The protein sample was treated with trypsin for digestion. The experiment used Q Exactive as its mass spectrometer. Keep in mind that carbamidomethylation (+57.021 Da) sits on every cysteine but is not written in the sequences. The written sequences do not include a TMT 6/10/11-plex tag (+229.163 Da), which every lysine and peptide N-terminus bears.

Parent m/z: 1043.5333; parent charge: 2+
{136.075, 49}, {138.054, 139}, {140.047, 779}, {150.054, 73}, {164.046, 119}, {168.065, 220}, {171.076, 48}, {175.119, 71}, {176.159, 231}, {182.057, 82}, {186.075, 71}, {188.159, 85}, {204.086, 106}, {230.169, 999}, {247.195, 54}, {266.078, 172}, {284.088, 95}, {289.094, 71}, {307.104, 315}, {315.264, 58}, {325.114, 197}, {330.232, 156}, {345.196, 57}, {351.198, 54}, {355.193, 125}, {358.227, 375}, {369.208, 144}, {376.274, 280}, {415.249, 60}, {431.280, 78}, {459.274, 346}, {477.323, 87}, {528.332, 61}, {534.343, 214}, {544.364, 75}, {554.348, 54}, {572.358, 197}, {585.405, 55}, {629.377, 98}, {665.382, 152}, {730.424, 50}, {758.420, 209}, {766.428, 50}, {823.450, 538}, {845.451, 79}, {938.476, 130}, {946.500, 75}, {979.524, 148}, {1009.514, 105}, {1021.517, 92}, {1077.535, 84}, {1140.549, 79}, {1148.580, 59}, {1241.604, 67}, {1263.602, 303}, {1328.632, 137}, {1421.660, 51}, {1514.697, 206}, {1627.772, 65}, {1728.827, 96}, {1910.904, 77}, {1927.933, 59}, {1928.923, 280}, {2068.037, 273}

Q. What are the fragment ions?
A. 376.274 [y1], 477.323 [y2], 534.343 [y3], 665.382 [y4], 766.428 [y5], 823.450 [y6], 938.476 [y7], 1009.514 [y8], 1140.549 [y9], 1241.604 [y10], 1328.632 [y11], 1514.697 [y13], 1627.772 [y14], 1728.827 [y15], 358.227 [b1], 459.274 [b2], 572.358 [b3], 629.377 [b4], 758.420 [b5], 845.451 [b6], 946.500 [b7], 1077.535 [b8], 1148.580 [b9], 1263.602 [b10], 1421.660 [b12], 554.348 [b3-H2O], 330.232 [a1], 431.280 [a2], 544.364 [a3], 730.424 [a5], 230.169 [cleaved tag]

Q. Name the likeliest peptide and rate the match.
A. QTIGESTMADGTMGTK [0.99]

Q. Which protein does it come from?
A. CBS domain-containing protein (NEMVEDRAFT_v1g163878, A7RXK5), residues 127 to 142.

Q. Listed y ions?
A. y1, y2, y3, y4, y5, y6, y7, y8, y9, y10, y11, y13, y14 and y15.